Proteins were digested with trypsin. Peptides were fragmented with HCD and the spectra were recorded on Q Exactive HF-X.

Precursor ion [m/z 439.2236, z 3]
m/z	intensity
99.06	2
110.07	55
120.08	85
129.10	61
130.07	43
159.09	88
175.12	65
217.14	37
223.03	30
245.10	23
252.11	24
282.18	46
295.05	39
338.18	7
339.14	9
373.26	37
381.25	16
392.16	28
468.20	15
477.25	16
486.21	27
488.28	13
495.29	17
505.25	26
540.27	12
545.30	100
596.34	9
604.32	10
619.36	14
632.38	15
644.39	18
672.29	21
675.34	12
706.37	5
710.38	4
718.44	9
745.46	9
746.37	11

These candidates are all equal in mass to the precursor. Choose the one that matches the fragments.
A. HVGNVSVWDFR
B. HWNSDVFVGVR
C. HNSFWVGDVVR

C
Per candidate, the matched b and y ions number 2 for A, 1 for B and 8 for C.

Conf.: 99%
What each peak is:
y5: 545.30
Imm-W: 159.09
Imm-F: 120.08
y1: 175.12
Imm-H: 110.07
y3: 373.26
b4: 486.21
b2: 252.11
b5: 672.29
b4-H2O: 468.20
y4: 488.28
b3: 339.14